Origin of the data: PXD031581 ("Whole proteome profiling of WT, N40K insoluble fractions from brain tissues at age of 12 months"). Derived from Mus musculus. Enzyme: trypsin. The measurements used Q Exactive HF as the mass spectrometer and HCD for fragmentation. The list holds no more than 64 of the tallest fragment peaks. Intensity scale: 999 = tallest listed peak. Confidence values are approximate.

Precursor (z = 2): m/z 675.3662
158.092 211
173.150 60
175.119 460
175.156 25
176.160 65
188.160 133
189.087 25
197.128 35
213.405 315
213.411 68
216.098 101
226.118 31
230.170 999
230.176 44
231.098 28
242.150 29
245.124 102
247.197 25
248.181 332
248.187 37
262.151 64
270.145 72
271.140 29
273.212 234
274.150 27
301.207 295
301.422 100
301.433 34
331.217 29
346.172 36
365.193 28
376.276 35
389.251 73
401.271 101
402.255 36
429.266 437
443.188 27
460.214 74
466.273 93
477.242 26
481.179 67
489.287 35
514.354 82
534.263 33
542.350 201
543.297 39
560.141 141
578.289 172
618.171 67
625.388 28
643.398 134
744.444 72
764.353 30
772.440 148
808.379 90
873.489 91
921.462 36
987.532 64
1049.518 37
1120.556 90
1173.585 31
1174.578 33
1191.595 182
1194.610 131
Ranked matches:
1. [TMT6plex]-AQITETNTSR (0.99)
Mods: a TMT 6/10/11-plex tag on the N-terminus; Chemical formula: C52[13C]4H97N16[15N]O21; Calculated mass: 1348.7149 Da; Error: +2.1 ppm; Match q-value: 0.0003; Residues the ladder does not order: none
Annotation: y1-17 at 158.092, y1 at 175.119, int TS at 189.087, int TN at 216.098, tag ion at 230.170, int TE at 231.098, int QI at 242.150, y2-17 at 245.124, y2 at 262.151, a1 at 273.212, b1 at 301.207, y3-17 at 346.172, a2 at 401.271, b2 at 429.266, y4-17 at 460.214, y4 at 477.242, a3 at 514.354, b3 at 542.350, y5 at 578.289, b4-18 at 625.388, b4 at 643.398, a5 at 744.444, b5 at 772.440, y7 at 808.379, b6 at 873.489, y8 at 921.462, b7 at 987.532, y9 at 1049.518